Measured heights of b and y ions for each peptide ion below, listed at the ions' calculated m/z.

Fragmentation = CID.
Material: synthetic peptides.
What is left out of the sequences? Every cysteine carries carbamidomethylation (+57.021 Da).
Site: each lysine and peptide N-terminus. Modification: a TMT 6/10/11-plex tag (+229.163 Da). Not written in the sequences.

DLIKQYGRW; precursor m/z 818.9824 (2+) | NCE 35
345.197	16	b1
361.198	1	y2
418.220	3	y3
458.281	9	b2
464.815	2	b4++
528.845	7	b5++
533.803	2	y6++
571.365	8	b3
581.283	6	y4
590.345	2	y7++
610.376	7	b6++
638.887	8	b7++
646.887	100	y8++
709.342	10	y5
716.937	81	b8++
928.623	7	b4
1056.682	7	b5
1066.599	15	y6
1179.684	6	y7
1219.745	4	b6
1276.767	5	b7
1292.768	14	y8

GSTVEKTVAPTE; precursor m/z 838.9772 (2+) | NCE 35
346.161	5	y3
374.224	2	b2
417.198	3	y4
475.271	2	b3
516.266	1	y5
530.824	6	b6++
574.340	3	b4
581.348	22	b7++
630.882	47	b8++
652.369	7	y10++
666.400	100	b9++
703.382	8	b5
714.927	3	b10++
765.451	13	b11++
974.572	6	y7
1060.640	3	b6
1103.615	4	y8
1161.688	3	b7
1202.683	1	y9
1260.756	9	b8
1303.731	2	y10
1331.793	15	b9

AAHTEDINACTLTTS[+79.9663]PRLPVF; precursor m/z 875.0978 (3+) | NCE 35
305.679	4	b4++
362.207	17	y3
364.726	4	y6++
370.200	4	b5++
427.714	24	b6++
475.292	20	y4
484.256	14	b7++
509.303	5	b3
541.277	40	b8++
549.273	4	y9++
576.796	58	b9++
605.815	1	y10++
610.351	15	b4
631.393	11	y5
656.811	66	b10++
707.335	42	b11++
728.445	100	y6
736.354	8	y12++
739.394	20	b5
763.877	59	b12++
771.873	40	y13++
814.401	76	b13++
828.894	48	y14++
854.421	55	b6
864.925	2	b14++
895.444	25	y7
967.505	11	b7
996.491	33	y8
1007.471	1	y17++
1057.995	4	y18++
1075.001	20	b17++
1081.548	20	b8
1097.539	38	y9
1126.525	4	y19++
1131.543	90	b18++
1152.585	10	b9
1210.623	12	y10
1229.604	11	b20++
1311.671	16	y11
1312.615	13	b10
1471.702	3	y12
1542.739	3	y13
1656.781	2	y14

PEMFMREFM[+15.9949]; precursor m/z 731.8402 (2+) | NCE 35
313.122	6	y2
327.223	4	b1
456.266	61	b2
504.211	4	y7++
511.262	29	b6++
568.732	4	y8++
575.783	57	b7++
587.306	25	b3
598.265	8	y4
649.317	100	b8++
734.374	8	b4
865.415	25	b5
876.374	10	y6
1007.415	31	y7
1021.516	4	b6
1136.457	4	y8
1150.559	4	b7
1297.627	8	b8

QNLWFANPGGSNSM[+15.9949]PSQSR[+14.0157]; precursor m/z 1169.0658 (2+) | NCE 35
472.272	1	b2
585.356	3	b3
588.310	2	y5
771.435	4	b4
918.503	4	b5
989.541	5	b6
990.455	2	y18++
1103.583	12	b7
1137.495	100	y11
1234.548	6	y12
1348.591	2	y13
1419.628	1	y14
1566.697	2	y15

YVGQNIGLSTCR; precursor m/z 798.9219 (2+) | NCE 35
335.150	7	y2
393.234	82	b1
436.197	7	y3
492.302	55	b2
523.229	28	y4
524.764	5	y9++
549.323	17	b3
602.809	2	y11++
636.313	11	y5
677.382	34	b4
693.335	56	y6
791.425	92	b5
806.419	16	y7
904.509	50	b6
920.462	26	y8
961.530	32	b7
1048.520	15	y9
1074.615	53	b8
1105.542	100	y10
1161.646	17	b9
1204.610	82	y11
1262.694	9	b10
1422.725	17	b11